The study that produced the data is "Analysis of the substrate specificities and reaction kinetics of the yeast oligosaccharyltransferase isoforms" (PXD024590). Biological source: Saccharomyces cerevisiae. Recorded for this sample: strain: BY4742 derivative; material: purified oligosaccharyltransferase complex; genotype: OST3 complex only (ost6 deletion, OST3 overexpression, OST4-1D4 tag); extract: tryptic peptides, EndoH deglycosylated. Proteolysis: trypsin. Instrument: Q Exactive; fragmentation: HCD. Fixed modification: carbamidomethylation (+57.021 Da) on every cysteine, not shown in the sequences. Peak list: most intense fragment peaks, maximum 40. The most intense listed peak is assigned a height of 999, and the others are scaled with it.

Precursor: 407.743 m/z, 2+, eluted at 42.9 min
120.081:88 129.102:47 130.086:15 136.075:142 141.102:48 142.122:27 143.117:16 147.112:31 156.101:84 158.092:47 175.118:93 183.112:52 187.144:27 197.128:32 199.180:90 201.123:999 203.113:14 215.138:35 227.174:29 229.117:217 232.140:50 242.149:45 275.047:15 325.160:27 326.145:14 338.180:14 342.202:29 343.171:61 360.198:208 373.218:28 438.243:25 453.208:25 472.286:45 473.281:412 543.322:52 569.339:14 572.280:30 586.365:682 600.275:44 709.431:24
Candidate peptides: {"DILLQGR": "near certain, 98%"}
Mods: none; Formula: C35H63N11O11; Calculated monoisotopic mass: 813.4709 Da; Measured neutral mass: 813.471 Da
Marked peaks:
ion	m/z
y1	175.118
y2	232.140
y3	360.198
y4	473.281
y5	586.365
b2	229.117
b3	342.202
y1-NH3	158.092
y3-NH3	343.171
y5-NH3	569.339
a2	201.123
int(IL-CO)	199.180
int(IL)	227.174
int(LQ)	242.149